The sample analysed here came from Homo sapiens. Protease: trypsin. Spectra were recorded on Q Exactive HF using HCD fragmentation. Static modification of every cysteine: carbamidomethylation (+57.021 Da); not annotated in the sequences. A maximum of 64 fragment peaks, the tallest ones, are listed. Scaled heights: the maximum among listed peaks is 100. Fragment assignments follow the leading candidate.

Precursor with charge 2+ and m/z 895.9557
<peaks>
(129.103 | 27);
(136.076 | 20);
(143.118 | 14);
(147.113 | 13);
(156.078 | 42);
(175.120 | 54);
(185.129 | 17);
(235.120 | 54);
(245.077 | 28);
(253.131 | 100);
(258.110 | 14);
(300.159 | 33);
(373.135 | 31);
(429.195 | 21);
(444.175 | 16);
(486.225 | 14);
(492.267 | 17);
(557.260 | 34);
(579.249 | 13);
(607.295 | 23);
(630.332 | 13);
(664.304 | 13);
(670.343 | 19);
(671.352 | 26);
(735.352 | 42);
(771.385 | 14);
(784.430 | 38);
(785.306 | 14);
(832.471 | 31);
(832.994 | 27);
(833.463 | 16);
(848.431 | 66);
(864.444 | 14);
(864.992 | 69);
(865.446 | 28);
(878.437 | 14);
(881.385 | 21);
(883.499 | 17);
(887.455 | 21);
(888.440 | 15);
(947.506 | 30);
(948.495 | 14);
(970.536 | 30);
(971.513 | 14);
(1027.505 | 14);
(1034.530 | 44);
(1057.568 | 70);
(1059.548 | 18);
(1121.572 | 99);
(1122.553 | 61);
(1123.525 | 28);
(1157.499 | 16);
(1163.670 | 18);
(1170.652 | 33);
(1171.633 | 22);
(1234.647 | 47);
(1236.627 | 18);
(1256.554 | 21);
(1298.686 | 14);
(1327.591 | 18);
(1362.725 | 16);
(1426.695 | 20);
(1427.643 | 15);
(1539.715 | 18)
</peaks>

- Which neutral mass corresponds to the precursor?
  Using (m/z − 1.00728) × 2, the mass is 1789.897 Da.

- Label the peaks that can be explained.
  {"y1": 175.120, "y4": 492.267, "y5": 607.295, "y6": 735.352, "y7": 848.431, "y8": 947.506, "y9": 1034.530, "y10": 1121.572, "y11": 1234.647, "y12": 1362.725, "b2": 185.129, "b3": 300.159, "b4": 429.195, "b5": 557.260, "b6": 670.343, "y6-CH4SO": 671.352, "y7-CH4SO": 784.430, "y8-CH4SO": 883.499, "y9-CH4SO": 970.536, "y10-CH4SO": 1057.568, "y11-CH4SO": 1170.652, "prec-NH3++": 887.455, "int DEQ": 373.135, "int ADEQ": 444.175, "int DEQL": 486.225}

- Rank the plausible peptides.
  1) LADEQLSSVIQDM[+15.9949]AVR [firm]

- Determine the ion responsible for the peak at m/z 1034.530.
  Peak m/z 1034.530 -> y9: the last 9 residues (SVIQDMAVR), charge 1+.

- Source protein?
  sn-1-specific diacylglycerol lipase ABHD11 (ABHD11, Q8NFV4), residues 192 to 207.

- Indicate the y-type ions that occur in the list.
  y1, y4, y5, y6, y7, y8, y9, y10, y11 and y12.